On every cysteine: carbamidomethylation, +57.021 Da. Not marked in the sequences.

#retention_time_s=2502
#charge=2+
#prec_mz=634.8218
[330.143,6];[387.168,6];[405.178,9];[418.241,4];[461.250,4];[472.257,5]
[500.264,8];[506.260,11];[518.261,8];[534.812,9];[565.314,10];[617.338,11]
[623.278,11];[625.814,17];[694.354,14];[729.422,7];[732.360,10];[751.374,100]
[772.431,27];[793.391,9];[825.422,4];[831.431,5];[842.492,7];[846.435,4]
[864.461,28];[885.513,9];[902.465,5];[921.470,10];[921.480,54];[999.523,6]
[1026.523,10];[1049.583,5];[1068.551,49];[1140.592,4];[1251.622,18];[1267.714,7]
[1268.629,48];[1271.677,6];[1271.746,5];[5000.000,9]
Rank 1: EAFGIGEFDRK 0.99
Mods: none | Precursor mass error: +7.4 ppm | Share of listed intensity explained: 62% | Bonds covered: 7 of 10 | Precursor neutral mass: 1267.629 Da | Residues whose order the peaks leave open: E1-A2, D9-K11
Assignments:
418.24 y3
565.31 y4
694.35 y5
751.37 y6
864.46 y7
921.48 y8
461.25 y8^2
1068.55 y9
405.18 b4
518.26 b5
330.14 b3-18
387.17 b4-18
625.81 prec-18^2
1268.63 prec

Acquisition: Taxonomy: Adineta vaga. Experimental condition: material: whole animal soluble protein extract. The protease used was trypsin. MS instrument: timsTOF Pro.